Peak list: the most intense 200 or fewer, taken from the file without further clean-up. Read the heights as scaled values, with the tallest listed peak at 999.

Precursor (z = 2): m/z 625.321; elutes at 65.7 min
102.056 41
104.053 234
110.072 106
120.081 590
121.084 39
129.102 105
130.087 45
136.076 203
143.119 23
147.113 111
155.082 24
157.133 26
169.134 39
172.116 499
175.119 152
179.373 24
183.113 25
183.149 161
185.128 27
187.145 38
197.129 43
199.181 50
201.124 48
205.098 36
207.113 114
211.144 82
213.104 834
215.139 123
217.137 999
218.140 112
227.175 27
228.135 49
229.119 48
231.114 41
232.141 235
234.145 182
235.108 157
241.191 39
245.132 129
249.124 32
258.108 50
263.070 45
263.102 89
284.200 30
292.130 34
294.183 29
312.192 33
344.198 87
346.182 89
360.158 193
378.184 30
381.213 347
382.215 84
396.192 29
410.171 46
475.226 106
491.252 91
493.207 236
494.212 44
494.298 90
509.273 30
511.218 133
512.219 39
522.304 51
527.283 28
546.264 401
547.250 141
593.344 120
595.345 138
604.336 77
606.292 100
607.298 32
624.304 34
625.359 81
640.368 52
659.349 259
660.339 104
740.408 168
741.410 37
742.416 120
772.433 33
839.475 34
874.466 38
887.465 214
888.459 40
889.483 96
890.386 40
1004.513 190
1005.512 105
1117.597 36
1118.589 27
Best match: MLDFFTIFSK as its M+1 isotope - high / MTLAELLDESK - very low
Modifications: none | Chemical formula: C61H89N11O15S | Matched intensity: 40% | Cleavages seen: 9 of 9 | Observed mass: 1248.627 Da (M+1 peak) | Order taken from the database: none
Fragment annotation under the best match:
104.053  imm. M
120.081  imm. F
121.084  imm. F M+1
129.102  y1-18
130.087  y1-17
147.113  y1
217.137  a2
218.140  a2 M+1
234.145  y2
245.132  b2
360.158  b3
378.184  FFT-18 internal
381.213  y3
382.215  y3 M+1
396.192  FFT internal
410.171  DFF internal
494.298  y4
509.273  FFTI internal
511.218  DFFT internal
512.219  DFFT internal M+1
595.345  y5
742.416  y6
889.483  y7
1004.513  y8
1005.512  y8 M+1
1117.597  y9
Looks chimeric with: FGVEQDVDM(+15.99)VFASFIR (3+), giving y1 175.119, b2 205.098, y4 522.304, y5 593.344, y6 740.408, y7 839.475, b8 890.386

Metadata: For digestion, trypsin was used. The peptide ions were fragmented by HCD.